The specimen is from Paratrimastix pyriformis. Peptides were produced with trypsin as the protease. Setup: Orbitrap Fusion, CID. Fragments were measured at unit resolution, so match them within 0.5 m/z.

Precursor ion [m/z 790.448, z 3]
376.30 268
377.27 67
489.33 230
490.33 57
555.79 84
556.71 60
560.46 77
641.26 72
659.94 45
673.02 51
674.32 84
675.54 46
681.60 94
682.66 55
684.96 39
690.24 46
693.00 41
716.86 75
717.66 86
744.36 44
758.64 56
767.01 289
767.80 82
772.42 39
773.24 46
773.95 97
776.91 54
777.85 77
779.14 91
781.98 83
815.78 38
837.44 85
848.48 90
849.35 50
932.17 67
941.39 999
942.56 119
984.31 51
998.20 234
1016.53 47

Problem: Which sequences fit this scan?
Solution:
#1 [TMT6plex]-ILANFPGSVEQFYNALK[TMT6plex] | high, 99%

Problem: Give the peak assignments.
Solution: y1+ at 376.30, y1+ iso1 at 377.27, y2+ at 489.33, y2+ iso1 at 490.33, b9-H2O++ at 555.79, y3+ at 560.46, b4+ at 641.26, y4+ at 674.32, b12++ at 767.01, y5+ at 837.44, b13++ at 848.48, b15++ at 941.39